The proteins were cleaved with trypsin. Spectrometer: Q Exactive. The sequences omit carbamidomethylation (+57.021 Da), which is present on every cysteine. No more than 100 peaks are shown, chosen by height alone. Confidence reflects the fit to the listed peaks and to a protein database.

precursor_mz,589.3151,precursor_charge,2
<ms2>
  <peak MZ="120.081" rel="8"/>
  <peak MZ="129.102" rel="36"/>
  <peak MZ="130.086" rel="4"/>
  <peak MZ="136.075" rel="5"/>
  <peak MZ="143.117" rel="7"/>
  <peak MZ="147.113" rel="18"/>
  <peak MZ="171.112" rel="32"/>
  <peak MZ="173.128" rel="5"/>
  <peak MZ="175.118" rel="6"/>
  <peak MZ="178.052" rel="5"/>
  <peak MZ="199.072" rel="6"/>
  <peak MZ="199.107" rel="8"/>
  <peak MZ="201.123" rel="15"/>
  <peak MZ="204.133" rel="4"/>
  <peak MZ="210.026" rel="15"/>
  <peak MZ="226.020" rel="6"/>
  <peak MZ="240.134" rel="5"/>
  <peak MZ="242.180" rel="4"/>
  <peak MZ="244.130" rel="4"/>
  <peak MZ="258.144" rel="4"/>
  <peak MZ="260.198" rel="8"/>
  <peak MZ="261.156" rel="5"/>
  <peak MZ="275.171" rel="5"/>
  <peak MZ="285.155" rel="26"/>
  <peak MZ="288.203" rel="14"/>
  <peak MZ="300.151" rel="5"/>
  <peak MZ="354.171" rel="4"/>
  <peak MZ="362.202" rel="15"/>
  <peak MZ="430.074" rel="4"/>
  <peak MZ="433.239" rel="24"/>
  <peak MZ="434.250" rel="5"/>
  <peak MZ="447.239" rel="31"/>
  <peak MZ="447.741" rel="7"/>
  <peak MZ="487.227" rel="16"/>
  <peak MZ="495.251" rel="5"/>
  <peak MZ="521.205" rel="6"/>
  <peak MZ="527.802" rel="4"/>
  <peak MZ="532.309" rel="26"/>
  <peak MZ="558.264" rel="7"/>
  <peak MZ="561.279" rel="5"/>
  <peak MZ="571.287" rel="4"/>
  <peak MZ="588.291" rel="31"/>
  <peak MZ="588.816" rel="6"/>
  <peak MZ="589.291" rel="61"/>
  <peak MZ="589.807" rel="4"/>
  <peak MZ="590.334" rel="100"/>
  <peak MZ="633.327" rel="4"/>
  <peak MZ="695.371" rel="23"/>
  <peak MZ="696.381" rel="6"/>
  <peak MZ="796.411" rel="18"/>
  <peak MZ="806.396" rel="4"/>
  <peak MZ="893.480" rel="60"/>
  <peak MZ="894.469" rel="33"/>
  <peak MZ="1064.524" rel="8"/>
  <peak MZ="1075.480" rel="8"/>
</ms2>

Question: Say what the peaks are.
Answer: y1 = 147.11 | y2 = 261.16 | y3 = 362.20 | y4 = 433.24 | y5 = 532.31 | y6 = 695.37 | y7 = 796.41 | y8 = 893.48 | y8²⁺ = 447.24 | y10 = 1064.52 | b2 = 171.11 | b3 = 285.16 | y1-H2O = 129.10 | y1-NH3 = 130.09 | y2-NH3 = 244.13 | y5-NH3²⁺ = 258.14 | y9-H2O²⁺ = 495.25 | a2 = 143.12 | int PT = 199.11 | int PTYVAT = 633.33 | Imm-Y = 136.08 | y8²⁺ isotope = 447.74

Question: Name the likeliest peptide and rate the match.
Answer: LGNPTYVATNK
Reliability: 99%
Not ruled out: none in contention

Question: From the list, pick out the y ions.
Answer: y1, y2, y3, y4, y5, y6, y7, y8 and y10.